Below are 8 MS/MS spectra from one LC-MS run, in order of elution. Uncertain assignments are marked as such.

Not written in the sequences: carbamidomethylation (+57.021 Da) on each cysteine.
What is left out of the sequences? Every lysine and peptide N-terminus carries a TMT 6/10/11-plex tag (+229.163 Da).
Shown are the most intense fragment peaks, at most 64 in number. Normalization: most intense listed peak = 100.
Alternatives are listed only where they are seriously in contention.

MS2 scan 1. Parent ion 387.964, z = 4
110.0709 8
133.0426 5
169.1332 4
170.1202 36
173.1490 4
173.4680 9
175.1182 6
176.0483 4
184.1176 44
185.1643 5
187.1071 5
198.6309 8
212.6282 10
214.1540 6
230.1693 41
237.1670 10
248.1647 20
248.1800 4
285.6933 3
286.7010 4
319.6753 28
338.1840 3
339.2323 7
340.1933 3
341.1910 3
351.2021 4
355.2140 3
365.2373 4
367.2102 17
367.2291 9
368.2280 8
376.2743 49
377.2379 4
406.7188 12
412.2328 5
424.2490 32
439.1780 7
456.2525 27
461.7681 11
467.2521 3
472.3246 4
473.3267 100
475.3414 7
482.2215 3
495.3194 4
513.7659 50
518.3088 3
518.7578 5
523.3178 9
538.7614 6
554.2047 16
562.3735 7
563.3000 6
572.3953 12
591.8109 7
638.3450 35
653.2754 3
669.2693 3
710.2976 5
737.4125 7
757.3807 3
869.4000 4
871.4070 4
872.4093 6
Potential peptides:
1. HGVDVTTDPK, carrying a sodium ion in place of a proton (+21.982 Da) at an undetermined site [90%]
Marked peaks: 473.3267 is y2; 513.7659 is y7²⁺; 376.2743 is y1; 184.1176 is b1²⁺; 230.1693 is intact tag; 638.3450 is b4; 424.2490 is b2; 319.6753 is b4²⁺; 456.2525 is y6²⁺; 406.7188 is y5²⁺; 212.6282 is b2²⁺; 237.1670 is y2²⁺; 367.2291 is b1; 523.3178 is b3; 110.0709 is H immonium; 591.8109 is y9²⁺; 737.4125 is b5; 439.1780 is VTTD(+21.98) internal; 339.2323 is a1; 538.7614 is b8²⁺; 563.3000 is y8²⁺; 495.3194 is a3

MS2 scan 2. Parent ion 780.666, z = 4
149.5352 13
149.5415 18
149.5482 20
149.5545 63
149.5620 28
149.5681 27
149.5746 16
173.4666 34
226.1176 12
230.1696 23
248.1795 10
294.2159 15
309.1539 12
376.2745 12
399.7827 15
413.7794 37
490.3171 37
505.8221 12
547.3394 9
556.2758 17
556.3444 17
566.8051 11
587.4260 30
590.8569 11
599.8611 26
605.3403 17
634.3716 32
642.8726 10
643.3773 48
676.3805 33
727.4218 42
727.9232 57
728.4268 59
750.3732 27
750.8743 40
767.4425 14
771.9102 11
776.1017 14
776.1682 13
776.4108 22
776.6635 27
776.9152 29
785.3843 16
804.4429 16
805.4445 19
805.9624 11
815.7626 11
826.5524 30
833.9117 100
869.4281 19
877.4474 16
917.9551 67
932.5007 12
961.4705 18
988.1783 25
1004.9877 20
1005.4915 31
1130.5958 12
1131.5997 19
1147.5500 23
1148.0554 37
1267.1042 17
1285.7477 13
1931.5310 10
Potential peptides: not identified

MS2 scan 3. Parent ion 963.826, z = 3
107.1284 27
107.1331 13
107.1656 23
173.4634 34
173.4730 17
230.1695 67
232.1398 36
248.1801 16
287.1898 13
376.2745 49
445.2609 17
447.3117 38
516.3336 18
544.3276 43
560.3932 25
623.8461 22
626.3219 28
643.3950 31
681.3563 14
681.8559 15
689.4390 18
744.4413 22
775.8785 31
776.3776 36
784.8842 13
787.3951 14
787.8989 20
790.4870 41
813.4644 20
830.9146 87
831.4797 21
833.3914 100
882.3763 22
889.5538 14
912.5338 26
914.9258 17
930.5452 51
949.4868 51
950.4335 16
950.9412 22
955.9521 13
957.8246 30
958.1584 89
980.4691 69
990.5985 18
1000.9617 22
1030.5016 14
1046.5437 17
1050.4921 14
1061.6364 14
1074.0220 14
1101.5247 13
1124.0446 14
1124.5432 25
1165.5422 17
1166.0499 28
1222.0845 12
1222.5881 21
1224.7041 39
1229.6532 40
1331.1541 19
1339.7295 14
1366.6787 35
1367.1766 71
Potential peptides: no peptide assigned

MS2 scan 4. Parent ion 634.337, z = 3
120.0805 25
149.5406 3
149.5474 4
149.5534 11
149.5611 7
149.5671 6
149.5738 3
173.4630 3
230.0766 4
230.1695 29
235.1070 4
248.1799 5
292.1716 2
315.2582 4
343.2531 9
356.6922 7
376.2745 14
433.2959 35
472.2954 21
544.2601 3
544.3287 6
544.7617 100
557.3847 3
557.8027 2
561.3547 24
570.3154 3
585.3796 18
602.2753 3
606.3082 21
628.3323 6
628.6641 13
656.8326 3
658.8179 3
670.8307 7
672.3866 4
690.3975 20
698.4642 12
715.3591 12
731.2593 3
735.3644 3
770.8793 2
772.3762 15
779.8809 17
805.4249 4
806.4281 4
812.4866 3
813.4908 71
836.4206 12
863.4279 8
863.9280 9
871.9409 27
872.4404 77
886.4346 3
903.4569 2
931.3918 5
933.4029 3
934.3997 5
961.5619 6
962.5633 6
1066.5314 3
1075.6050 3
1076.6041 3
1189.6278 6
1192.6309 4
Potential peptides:
1. LELLDFNDEQGK with a sodium ion in place of a proton (+21.982 Da) (unlocalised) [90%]
Marked peaks: 544.7617 is y7²⁺; 813.4908 is b5; 433.2959 is y2; 230.1695 is intact tag; 120.0805 is F immonium; 561.3547 is y3; 472.2954 is b2; 690.3975 is y4; 585.3796 is b3; 779.8809 is y11²⁺; 376.2745 is y1; 628.6641 is precursor-NH3³⁺; 715.3591 is y10²⁺; 698.4642 is b4; 343.2531 is b1; 544.3287 is y3-NH3; 628.3323 is precursor-H2O³⁺; 672.3866 is y4-H2O; 315.2582 is a1; 602.2753 is y8²⁺; 658.8179 is y9²⁺; 557.3847 is a3; 770.8793 is y11-H2O²⁺

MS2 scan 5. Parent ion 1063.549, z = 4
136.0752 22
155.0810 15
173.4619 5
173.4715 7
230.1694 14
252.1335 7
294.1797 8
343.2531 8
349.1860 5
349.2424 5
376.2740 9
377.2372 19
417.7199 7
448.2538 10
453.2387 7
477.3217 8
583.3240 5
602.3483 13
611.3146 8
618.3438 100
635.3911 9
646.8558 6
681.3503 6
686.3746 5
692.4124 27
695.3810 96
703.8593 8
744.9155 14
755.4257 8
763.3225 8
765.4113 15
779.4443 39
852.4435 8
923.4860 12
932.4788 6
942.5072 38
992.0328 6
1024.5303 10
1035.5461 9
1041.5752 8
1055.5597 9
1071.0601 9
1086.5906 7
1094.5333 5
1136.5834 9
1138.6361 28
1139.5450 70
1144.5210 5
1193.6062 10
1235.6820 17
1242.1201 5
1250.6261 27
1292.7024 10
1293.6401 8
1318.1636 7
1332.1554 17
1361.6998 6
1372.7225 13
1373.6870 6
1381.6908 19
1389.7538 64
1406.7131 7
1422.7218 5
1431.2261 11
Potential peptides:
1. FPGAYSATDPGILVNIHSAMNNYVVPGPPVYSGGTTK picked at isotope +1 [99%]
Matched intensity: 87%; Bond coverage: 28 of 36
Marked peaks: 618.3438 is y10²⁺; 695.3810 is y12²⁺; 1139.5450 is b9; 1389.7538 is y12; 779.4443 is y6; 942.5072 is y7; 1138.6361 is y9; 1250.6261 is b22²⁺; 692.4124 is y5; 136.0752 is Y immonium; 377.2372 is b1; 1381.6908 is b24²⁺; 1235.6820 is y10; 1332.1554 is b23²⁺; 155.0810 is PG internal; 765.4113 is b5; 230.1694 is intact tag; 744.9155 is y13²⁺; 602.3483 is b4; 1372.7225 is y12-NH3; 923.4860 is b7; 1431.2261 is b25²⁺; 1292.7024 is y11; 1024.5303 is b8; 448.2538 is PGPPV internal; 1193.6062 is b21²⁺; 1071.0601 is b19²⁺; 1136.5834 is b20²⁺; 635.3911 is y4; 1035.5461 is b18²⁺; 376.2740 is y1; 1041.5752 is y8; 852.4435 is b6; 611.3146 is PGPPVY internal; 477.3217 is y2; 294.1797 is PPV internal; 1293.6401 is b11; 252.1335 is PGP internal; 1406.7131 is b12; 646.8558 is y11²⁺; 992.0328 is b17²⁺; 686.3746 is y12-H2O²⁺; 1242.1201 is b22-NH3²⁺; 349.2424 is a1; 349.1860 is PGPP internal

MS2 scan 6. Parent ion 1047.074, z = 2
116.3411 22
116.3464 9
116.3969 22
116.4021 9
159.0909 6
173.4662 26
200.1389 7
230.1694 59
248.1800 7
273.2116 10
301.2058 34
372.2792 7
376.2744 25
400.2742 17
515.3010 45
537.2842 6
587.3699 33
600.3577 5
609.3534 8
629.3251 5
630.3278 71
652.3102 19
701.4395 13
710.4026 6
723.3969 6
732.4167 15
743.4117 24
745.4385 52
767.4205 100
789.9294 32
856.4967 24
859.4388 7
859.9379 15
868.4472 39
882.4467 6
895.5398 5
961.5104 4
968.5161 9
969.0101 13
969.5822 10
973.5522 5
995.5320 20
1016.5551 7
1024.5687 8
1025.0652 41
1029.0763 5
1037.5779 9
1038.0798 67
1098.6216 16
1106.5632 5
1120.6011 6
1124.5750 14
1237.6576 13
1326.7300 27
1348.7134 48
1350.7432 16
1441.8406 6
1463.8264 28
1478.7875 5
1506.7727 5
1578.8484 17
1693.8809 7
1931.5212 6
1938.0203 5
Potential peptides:
1. AVDDILLELDGTPNK plus a sodium ion in place of a proton (+21.982 Da), site not determined [90%]
Marked peaks: 630.3278 is b4; 1038.0798 is precursor-H2O²⁺; 230.1694 is intact tag; 745.4385 is y5; 1348.7134 is b10; 515.3010 is b3; 301.2058 is b1; 587.3699 is y3; 789.9294 is y12²⁺; 1463.8264 is y11; 376.2744 is y1; 743.4117 is b5; 856.4967 is b6; 995.5320 is y7; 400.2742 is b2; 1578.8484 is y12; 1098.6216 is b8; 1350.7432 is y10; 732.4167 is y11²⁺; 1124.5750 is y8; 1237.6576 is y9; 273.2116 is a1; 969.5822 is b7; 1693.8809 is y13; 372.2792 is a2; 882.4467 is y6; 1106.5632 is y8-H2O; 1478.7875 is a12; 1506.7727 is b12

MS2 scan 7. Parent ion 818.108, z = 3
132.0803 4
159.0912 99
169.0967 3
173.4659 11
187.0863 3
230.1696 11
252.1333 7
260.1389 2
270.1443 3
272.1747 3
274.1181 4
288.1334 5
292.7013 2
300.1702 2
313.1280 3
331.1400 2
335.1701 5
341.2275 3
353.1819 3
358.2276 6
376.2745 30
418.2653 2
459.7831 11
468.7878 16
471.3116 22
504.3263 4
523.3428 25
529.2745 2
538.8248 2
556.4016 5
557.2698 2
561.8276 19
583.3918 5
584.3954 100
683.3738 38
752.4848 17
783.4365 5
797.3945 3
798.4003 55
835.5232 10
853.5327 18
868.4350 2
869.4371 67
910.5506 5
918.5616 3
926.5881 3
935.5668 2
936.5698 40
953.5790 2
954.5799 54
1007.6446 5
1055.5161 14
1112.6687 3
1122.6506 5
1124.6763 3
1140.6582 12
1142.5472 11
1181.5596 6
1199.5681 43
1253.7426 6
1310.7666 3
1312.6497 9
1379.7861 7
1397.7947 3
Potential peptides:
1. QLIPATTWLGSWAN(+0.98)CFK [99%]
Matched intensity: 86%; Bond coverage: 15 of 16
Marked peaks: 584.3954 is b3; 159.0912 is W immonium; 869.4371 is y5; 798.4003 is y4; 954.5799 is b7; 1199.5681 is y8; 936.5698 is b7-H2O; 683.3738 is y3; 376.2745 is y1; 523.3428 is y2; 471.3116 is b2; 853.5327 is b6; 752.4848 is b5; 1055.5161 is y6; 1140.6582 is b8; 230.1696 is intact tag; 1142.5472 is y7; 835.5232 is b6-H2O; 1312.6497 is y9; 1379.7861 is b11-H2O; 252.1333 is PAT-H2O internal; 358.2276 is b1; 1181.5596 is y8-H2O; 1253.7426 is b9; 288.1334 is TW internal; 1122.6506 is b8-H2O; 556.4016 is a3; 274.1181 is SW internal; 169.0967 is PA internal; 1310.7666 is b10; 313.1280 is GSW-H2O internal; 1112.6687 is a8; 926.5881 is a7; 270.1443 is PAT internal; 272.1747 is WL-CO internal; 1397.7947 is b11; 557.2698 is PATTW internal; 331.1400 is GSW internal; 300.1702 is WL internal; 260.1389 is TW-CO internal

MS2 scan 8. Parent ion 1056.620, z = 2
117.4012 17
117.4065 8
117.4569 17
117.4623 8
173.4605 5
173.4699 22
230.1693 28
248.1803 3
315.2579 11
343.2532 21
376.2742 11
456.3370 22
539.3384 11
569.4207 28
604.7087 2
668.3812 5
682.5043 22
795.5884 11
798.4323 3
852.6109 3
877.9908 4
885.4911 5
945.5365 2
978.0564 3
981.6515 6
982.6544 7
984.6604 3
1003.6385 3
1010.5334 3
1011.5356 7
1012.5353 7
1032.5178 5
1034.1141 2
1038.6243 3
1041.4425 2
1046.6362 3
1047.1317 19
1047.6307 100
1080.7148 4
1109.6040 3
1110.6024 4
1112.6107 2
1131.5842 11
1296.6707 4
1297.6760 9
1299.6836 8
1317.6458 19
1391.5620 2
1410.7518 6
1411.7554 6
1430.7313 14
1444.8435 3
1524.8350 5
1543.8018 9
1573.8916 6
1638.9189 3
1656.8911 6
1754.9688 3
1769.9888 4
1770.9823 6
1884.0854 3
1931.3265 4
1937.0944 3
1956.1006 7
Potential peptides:
1. ILLLLGEVGGVEEYK with a sodium ion in place of a proton (+21.982 Da) (unlocalised) [90%]
Marked peaks: 569.4207 is b3; 230.1693 is intact tag; 456.3370 is b2; 682.5043 is b4; 343.2532 is b1; 1317.6458 is y10; 1430.7313 is y11; 315.2579 is a1; 795.5884 is b5; 1131.5842 is y8; 376.2742 is y1; 539.3384 is y2; 1543.8018 is y12; 982.6544 is b7 13C; 1656.8911 is y13; 981.6515 is b7; 1573.8916 is b13; 1770.9823 is y14 13C; 668.3812 is y3; 885.4911 is y14²⁺; 1032.5178 is y7; 1769.9888 is y14; 1080.7148 is b8; 1444.8435 is b12; 852.6109 is b6

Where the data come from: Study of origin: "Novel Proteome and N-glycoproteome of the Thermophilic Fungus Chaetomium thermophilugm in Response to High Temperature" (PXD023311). Species of origin: Thermochaetoides thermophila. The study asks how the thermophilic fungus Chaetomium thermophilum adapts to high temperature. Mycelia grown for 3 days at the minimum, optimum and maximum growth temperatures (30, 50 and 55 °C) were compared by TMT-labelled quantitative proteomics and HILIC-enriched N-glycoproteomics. Protease: trypsin. Instrument: Q Exactive Plus, HCD.